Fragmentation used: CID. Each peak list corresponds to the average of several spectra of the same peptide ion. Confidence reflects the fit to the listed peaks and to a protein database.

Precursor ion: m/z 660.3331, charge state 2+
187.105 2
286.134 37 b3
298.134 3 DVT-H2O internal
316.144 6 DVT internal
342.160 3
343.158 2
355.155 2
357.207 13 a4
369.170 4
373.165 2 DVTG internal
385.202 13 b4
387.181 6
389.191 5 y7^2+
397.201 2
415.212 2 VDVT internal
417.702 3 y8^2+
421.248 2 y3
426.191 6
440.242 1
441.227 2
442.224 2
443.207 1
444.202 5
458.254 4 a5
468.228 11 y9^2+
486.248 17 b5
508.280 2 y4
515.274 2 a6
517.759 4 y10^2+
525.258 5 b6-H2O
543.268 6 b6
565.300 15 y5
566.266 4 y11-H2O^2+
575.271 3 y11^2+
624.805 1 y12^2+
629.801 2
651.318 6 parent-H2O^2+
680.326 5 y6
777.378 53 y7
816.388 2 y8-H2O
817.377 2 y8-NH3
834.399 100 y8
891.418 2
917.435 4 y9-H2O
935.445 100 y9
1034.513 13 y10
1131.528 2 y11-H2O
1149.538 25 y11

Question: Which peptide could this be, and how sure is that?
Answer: AVDVTGPDGSFVR, confident

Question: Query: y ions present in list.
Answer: y3, y4, y5, y6, y7, y8, y9, y10, y11 and y12.

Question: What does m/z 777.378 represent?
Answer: The ion observed at m/z 777.378 is y7. It represents the last 7 residues (PDGSFVR), charge 1+.

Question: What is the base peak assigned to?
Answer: m/z 834.399 is labelled y8, which refers to the last 8 residues (GPDGSFVR), charge 1+.

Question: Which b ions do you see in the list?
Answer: b3, b4, b5 and b6.